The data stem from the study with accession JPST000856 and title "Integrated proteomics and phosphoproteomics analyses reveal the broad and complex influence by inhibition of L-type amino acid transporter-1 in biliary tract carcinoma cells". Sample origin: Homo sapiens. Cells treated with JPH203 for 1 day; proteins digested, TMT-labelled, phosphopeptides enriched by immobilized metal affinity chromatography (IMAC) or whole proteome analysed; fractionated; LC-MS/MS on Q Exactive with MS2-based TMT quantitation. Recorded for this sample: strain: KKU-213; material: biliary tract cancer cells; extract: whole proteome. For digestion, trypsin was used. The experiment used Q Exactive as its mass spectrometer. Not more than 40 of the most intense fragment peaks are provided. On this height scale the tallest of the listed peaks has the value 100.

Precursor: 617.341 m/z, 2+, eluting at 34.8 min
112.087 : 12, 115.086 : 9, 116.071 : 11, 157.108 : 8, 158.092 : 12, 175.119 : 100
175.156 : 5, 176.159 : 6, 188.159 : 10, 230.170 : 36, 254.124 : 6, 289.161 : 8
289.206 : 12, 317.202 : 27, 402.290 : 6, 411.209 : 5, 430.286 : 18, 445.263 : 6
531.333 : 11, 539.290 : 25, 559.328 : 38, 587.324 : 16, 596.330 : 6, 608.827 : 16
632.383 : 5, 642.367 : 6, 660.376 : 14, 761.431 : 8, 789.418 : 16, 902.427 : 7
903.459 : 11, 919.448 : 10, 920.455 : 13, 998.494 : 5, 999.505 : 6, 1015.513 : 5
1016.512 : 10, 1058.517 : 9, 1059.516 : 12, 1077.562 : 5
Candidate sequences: {"(tmt)-SLETENRR": 0.99}
PTMs: a TMT 6/10/11-plex tag on the N-terminus | Elemental formula: C47[13C]4H89N16[15N]O18 | Calculated monoisotopic mass: 1232.6676 Da | Matched intensity: 64% | Cleavages seen: 7 of 7 | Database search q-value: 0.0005 | From protein: Keratin, type I cytoskeletal 18 (KRT18, P05783) | Residues: 100-107 | Organism: Homo sapiens | Measured neutral mass: 1232.667 Da | Order not shown by the fragments: none
Interpreted peaks:
112.087 immonium R-17
157.108 y1-18
158.092 y1-17
175.119 y1
230.170 cleaved tag
289.206 a1
317.202 b1
402.290 a2
430.286 b2
445.263 y3
531.333 a3
559.328 b3
608.827 parent-17^2
632.383 a4
642.367 b4-18
660.376 b4
789.418 b5
903.459 b6